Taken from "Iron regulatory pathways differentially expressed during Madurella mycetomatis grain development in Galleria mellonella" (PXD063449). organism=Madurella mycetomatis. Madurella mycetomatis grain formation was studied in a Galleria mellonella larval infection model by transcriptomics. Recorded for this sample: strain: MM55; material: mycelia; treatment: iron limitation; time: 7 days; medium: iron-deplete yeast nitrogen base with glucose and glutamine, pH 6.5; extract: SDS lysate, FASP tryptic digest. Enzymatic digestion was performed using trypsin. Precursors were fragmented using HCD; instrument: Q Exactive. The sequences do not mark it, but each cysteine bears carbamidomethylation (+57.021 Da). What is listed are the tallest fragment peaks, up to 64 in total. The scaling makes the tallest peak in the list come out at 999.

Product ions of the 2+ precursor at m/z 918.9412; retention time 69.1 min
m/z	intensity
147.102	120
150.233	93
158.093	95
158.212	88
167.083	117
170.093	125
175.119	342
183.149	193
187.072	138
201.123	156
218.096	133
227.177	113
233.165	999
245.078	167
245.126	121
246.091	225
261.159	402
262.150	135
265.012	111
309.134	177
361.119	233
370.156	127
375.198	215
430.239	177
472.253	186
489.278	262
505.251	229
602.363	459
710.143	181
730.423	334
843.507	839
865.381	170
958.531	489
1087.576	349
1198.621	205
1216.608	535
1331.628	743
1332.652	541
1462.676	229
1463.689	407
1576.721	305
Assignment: FLNMDEEDLQLNLSR
Chance of being right: 0.99
Alternative assignments: none
Modified residues: none
Elemental formula: C78H125N21O28S
Calculated monoisotopic mass: 1835.8724 Da
Mass error: -2.5 ppm
Cleavages seen: 13 of 14
From protein: Putative helicase mug81 (MMYC01_204817, A0A175W858)
Residues: 1409-1423
Species: Madurella mycetomatis
Neutral mass: 1835.868 Da
Residues the ladder does not order: F1-L2
Fragment ions: 175.12 [y1], 262.15 [y2], 489.28 [y4], 602.36 [y5], 730.42 [y6], 843.51 [y7], 958.53 [y8], 1087.58 [y9], 1216.61 [y10], 1331.63 [y11], 1576.72 [y13], 261.16 [b2], 375.20 [b3], 1462.68 [b12], 158.09 [y1-NH3], 245.13 [y2-NH3], 472.25 [y4-NH3], 1198.62 [y10-H2O], 233.17 [a2], 201.12 [int. LS], 218.10 [int. NM-CO], 245.08 [int. DE], 246.09 [int. NM], 361.12 [int. NMD]